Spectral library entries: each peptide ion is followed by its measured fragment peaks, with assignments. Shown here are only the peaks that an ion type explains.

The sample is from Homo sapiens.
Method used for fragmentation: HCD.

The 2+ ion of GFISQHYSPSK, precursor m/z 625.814
110.07   0.69 imm H
120.08   1.00 imm F
129.10   0.50 y1-H2O
130.09   0.25 y1-NH3
136.08   0.56 imm Y
147.11   0.35 y1
177.10   0.59 a2
205.10   0.39 b2
331.20   0.52 y3
418.23   0.45 y4
467.23   0.28 y8++
523.77   0.35 y9++
581.30   0.34 y5
718.36   0.46 y6
933.44   0.98 y8
Confidence: 0.99

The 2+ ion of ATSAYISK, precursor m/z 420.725
129.10   0.08 y1-H2O
130.09   0.03 y1-NH3
131.08   0.03 internal-SA-CO
136.08   0.21 imm Y
145.10   0.49 a2
147.11   0.08 y1
155.08   0.11 b2-H2O
159.08   0.04 internal-SA
161.09   0.04 internal-TS-CO
171.08   0.03 internal-TS-H2O
173.09   0.30 b2
189.09   0.04 internal-TS
216.13   0.07 y2-H2O
234.14   0.38 y2
242.11   0.09 b3-H2O
304.13   0.03 internal-SAY-H2O
322.14   0.37 internal-SAY
325.68   0.06 y6-H2O++
347.23   0.21 y3
423.19   0.03 internal-TSAY
435.22   0.08 internal-SAYI
510.29   0.28 y4
581.33   0.26 y5
650.35   0.07 y6-H2O
668.36   1.00 y6
769.41   0.14 y7
Confidence: 0.99

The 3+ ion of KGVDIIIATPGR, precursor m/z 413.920
158.09   0.05 y1-NH3
165.10   0.08 y3++
175.12   0.41 y1
185.13   0.04 internal-IA
232.14   0.07 y2
267.18   0.09 b3-H2O
285.19   0.19 b3
312.17   0.33 y3-NH3
329.20   0.83 y3
382.21   0.28 b4-H2O
385.21   0.09 internal-GVDI
400.22   0.33 b4
412.23   0.04 y4-H2O
430.24   0.47 y4
483.27   0.66 y5-H2O
485.31   0.19 a5
495.30   0.14 b5-H2O
501.28   1.00 y5
513.31   0.96 b5
596.36   0.30 y6-H2O
598.40   0.14 a6
614.36   0.61 y6
626.39   0.81 b6
739.48   0.15 b7
Confidence: 0.99

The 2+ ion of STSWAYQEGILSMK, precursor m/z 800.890
129.10   0.20 y1-H2O
136.08   0.09 imm Y
147.11   0.12 y1
159.09   0.58 imm W
161.09   0.10 a2
171.08   0.19 b2-H2O
189.09   0.12 b2
246.12   0.25 internal-SW-CO
258.11   0.28 b3-H2O
274.12   0.28 internal-SW
278.15   0.14 y2
345.16   0.18 internal-SWA
365.19   0.43 y3
444.19   0.18 b4-H2O
478.27   0.39 y4
515.23   0.20 b5-H2O
533.24   0.09 b5
648.38   0.36 y6
777.42   0.33 y7
888.45   0.26 y8-NH3
905.48   0.39 y8
1068.54   1.00 y9
1139.58   0.84 y10
1325.66   0.14 y11
1412.68   0.09 y12
Confidence: 0.99